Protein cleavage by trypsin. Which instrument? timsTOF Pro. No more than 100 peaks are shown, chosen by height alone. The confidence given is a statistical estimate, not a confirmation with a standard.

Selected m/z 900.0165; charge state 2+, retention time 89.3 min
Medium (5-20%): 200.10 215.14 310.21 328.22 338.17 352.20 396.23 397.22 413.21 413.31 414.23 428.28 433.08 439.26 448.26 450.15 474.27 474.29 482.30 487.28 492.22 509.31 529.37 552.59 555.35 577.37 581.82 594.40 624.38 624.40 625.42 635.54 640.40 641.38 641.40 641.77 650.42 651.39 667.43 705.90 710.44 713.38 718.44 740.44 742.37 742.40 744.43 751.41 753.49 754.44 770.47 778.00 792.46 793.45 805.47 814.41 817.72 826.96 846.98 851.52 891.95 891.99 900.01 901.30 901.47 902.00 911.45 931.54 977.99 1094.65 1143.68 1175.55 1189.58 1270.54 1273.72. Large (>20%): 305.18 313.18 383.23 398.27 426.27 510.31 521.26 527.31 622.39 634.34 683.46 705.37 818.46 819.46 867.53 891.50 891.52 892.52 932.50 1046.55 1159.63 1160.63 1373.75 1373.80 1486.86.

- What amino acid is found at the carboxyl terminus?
  Lysine, written K.

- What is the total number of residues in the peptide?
  Length: 17 residues.

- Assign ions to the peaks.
  y3 +GTK 305.18
y5 +SE 521.26
y6 +I 634.34
y7 +A 705.37
y8 +L 818.46
y9 +N 932.50
y10 +N 1046.55
y11 +L 1159.63
y13 +TI 1373.75
y14 +L 1486.86
b2 +AQ 200.10
b3 +L 313.18
b4 +L 426.27
b5 +T 527.31
b6 +I 640.40
b7 +L 753.49
b8 +N 867.53
b10 +NL 1094.65
b5-18 509.31
b6-18 622.39
p-17^2+ 891.50
p^2+ 900.01
int LT 215.14
int LLT-18 310.21
int LLT 328.22
b6 iso1 641.40
y8 iso1 819.46
y11 iso1 1160.63

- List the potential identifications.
  AQLLTILNNLAISEGTK - almost certain

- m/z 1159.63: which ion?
  The identity of the m/z 1159.63 peak is y11: the last 11 residues (LNNLAISEGTK), charge 1+.